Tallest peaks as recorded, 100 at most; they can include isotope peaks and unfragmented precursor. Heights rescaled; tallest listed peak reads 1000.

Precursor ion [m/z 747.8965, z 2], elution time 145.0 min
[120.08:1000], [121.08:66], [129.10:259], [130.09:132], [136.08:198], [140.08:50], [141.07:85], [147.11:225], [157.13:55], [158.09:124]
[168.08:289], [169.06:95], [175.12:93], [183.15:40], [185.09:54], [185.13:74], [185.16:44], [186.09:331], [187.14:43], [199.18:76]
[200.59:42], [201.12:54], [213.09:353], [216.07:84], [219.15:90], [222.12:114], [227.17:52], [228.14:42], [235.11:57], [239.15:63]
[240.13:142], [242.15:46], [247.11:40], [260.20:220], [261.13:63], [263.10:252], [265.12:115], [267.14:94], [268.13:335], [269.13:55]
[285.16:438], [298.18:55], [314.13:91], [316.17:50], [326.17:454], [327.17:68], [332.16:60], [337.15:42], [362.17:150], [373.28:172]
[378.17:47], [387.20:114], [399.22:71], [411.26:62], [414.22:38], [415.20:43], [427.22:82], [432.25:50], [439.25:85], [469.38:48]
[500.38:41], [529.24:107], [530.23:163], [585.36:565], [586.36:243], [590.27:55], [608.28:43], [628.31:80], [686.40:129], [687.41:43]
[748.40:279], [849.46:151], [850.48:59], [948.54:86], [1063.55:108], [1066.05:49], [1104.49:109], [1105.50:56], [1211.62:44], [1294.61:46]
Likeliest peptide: QGVFDVYTPDILK - 0.99
Modifications: none; Monoisotopic mass: 1493.7766 Da; Precursor mass error: +1.2 ppm; Matched intensity: 76%; From protein: Formate acetyltransferase (pflB, B4EV98); Neutral mass: 1493.778 Da; Residues whose order the peaks leave open: Q1-G2, P9-D10
Peak annotations: immonium F = 120.08; immonium F M+1 = 121.08; y1-H2O = 129.10; y1-NH3 = 130.09; immonium Y = 136.08; y1 = 147.11; a2 = 158.09; b2-H2O = 168.08; b2-NH3 = 169.06; int PD-CO = 185.09; b2 = 186.09; int IL-CO = 199.18; int PD = 213.09; int IL = 227.17; int FD-CO = 235.11; int YT-H2O = 247.11; y2 = 260.20; int FD = 263.10; int YT = 265.12; b3-H2O = 267.14; b3-NH3 = 268.13; b3-NH3 M+1 = 269.13; b3 = 285.16; int TPD = 314.13; int PDI = 326.17; int PDI M+1 = 327.17; int VFD = 362.17; y3 = 373.28; int DVY = 378.17; b4-H2O = 414.22; b4-NH3 = 415.20; int TPDI = 427.22; int PDIL = 439.25; b5-H2O = 529.24; b5-NH3 = 530.23; y5 = 585.36; y5 M+1 = 586.36; b6-H2O = 628.31; y6 = 686.40; y6 M+1 = 687.41; y7 = 849.46; y8 = 948.54; y9 = 1063.55; b10-H2O = 1104.49

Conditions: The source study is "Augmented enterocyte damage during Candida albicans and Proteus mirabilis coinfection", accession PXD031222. The study covers Candida albicans and Proteus mirabilis HI4320. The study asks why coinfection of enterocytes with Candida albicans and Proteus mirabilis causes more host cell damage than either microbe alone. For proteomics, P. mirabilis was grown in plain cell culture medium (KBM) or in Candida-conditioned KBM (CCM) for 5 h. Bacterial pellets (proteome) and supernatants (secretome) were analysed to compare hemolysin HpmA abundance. Digestion was done with trypsin. Data were collected on Q Exactive HF.